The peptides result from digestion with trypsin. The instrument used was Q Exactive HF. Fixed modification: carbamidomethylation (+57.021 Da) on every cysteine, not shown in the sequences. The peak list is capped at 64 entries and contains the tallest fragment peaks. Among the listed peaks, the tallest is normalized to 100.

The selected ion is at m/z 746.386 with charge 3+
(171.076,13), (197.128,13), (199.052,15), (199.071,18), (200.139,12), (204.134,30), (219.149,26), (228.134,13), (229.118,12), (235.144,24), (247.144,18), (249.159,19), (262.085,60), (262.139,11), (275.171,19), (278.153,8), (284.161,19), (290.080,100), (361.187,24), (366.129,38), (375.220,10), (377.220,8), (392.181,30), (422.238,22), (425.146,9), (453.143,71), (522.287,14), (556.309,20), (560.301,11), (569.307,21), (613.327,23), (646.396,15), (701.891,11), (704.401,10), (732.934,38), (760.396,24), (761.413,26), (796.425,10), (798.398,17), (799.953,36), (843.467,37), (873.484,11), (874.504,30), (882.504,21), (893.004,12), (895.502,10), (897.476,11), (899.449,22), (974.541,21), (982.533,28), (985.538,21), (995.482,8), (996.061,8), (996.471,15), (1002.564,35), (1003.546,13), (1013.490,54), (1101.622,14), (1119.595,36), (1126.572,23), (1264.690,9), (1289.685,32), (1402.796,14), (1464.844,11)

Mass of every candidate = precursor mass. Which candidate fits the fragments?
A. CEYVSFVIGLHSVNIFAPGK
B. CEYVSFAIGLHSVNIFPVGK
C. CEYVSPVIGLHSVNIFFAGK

C: CEYVSPVIGLHSVNIFFAGK. The counts of b and y ions that match are 7 for A, 7 for B and 18 for C.

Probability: 0.99
What each peak is:
204.134 → y2 +GK
275.171 → y3 +A
422.238 → y4 +F
569.307 → y5 +F
796.425 → y7 +NI
895.502 → y8 +V
982.533 → y9 +S
1119.595 → y10 +H
560.301 → y10^2
1289.685 → y12 +GL
1402.796 → y13 +I
701.891 → y13^2
799.953 → y15^2 +PV
843.467 → y16^2 +S
893.004 → y17^2 +V
974.541 → y18^2 +Y
290.080 → b2 +CE
453.143 → b3 +Y
899.449 → b16-H2O^2
262.085 → a2
425.146 → a3
197.128 → internal PV
200.139 → internal NI-CO
228.134 → internal NI
284.161 → internal VSP
392.181 → internal EYV